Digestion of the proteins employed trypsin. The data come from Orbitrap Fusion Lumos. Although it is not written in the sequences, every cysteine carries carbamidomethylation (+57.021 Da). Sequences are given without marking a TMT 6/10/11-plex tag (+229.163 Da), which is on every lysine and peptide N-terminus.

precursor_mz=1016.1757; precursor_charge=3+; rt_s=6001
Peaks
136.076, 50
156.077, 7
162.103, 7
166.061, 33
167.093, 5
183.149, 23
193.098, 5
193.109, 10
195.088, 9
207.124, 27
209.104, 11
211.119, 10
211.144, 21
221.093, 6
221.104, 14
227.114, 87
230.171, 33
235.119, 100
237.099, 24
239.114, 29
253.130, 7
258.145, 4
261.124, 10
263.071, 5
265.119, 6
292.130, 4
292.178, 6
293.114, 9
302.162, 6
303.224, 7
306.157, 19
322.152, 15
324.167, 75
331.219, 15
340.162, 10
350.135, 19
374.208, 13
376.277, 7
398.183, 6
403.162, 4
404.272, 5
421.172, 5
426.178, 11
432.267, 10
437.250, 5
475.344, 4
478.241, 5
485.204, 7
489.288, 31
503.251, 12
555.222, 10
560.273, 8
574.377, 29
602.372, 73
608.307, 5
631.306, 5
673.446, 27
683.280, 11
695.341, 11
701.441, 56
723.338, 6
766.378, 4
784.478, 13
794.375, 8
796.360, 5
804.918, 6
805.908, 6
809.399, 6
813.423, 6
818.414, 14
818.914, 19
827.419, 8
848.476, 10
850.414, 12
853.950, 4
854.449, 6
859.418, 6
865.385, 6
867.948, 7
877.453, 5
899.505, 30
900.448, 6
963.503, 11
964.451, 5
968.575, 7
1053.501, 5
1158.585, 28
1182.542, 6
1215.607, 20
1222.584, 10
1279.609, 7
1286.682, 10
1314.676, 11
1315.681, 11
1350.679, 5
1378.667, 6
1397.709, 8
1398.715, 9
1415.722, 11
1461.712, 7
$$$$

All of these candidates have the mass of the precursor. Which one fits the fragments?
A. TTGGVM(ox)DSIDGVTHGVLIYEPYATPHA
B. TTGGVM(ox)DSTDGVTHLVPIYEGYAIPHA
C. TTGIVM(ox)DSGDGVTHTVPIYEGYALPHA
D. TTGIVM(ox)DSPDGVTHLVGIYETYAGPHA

Candidate C: TTGIVM(ox)DSGDGVTHTVPIYEGYALPHA.

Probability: 0.99
Fragment annotation: y2 (227.11); y3 (324.17); b4 (602.37); b5 (701.44); immonium Y (136.08); cleaved tag (230.17); b3 (489.29); b7-64 (899.51); a4 (574.38); b10-64 (1158.59); a5 (673.45); b11-64 (1215.61); YEG internal (350.14); y3-18 (306.16); b1 (331.22); THT-18 internal (322.15); PIY internal (374.21); b6-64 (784.48); b15-18(2+) (850.41); PIYE internal (503.25); b13-64 (1415.72); b7 (963.50); b12-64 isotope (1315.68); b12-64 (1314.68); y2-18 (209.10); b10 (1222.58); b2 (432.27); THT internal (340.16); b6 (848.48); PIYEG internal (560.27); b11 (1279.61); a1 (303.22); b13-18 (1461.71); b12 (1378.67); b15(2+) (859.42); PIYEGY internal (723.34); y4 (437.25); a2 (404.27); a12 (1350.68); EGYA internal (421.17); GVT internal (258.15); GYA internal (292.13)